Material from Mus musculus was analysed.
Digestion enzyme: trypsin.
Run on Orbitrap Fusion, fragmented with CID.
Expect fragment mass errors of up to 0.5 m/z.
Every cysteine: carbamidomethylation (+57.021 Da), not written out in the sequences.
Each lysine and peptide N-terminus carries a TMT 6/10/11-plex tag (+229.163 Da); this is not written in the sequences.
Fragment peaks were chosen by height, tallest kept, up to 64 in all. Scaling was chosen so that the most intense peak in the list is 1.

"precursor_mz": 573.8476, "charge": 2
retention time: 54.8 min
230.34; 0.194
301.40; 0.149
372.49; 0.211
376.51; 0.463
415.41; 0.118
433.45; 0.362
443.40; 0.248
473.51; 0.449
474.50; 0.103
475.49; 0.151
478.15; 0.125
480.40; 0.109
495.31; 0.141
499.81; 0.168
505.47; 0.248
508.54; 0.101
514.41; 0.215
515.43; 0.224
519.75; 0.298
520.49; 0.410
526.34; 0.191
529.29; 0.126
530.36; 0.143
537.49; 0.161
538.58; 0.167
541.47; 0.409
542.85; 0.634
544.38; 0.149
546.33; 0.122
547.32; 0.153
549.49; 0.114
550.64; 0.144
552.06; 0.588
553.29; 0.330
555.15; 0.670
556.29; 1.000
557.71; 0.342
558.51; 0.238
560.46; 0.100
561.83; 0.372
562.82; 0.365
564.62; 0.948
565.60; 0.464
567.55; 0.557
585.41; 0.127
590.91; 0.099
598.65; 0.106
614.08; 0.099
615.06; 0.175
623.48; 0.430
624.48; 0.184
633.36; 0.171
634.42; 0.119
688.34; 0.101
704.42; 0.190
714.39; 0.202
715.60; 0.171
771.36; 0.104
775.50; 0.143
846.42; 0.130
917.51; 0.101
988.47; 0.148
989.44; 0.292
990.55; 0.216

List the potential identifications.
AAAAAEGK
Confidence: 99%
Also possible: none found

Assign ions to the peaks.
301.40 (b1) | 372.49 (b2) | 376.51 (y1) | 415.41 (a3 or y2-H2O) | 433.45 (y2) | 443.40 (b3) | 514.41 (b4) | 585.41 (b5) | 633.36 (y4) | 704.42 (y5) | 775.50 (y6)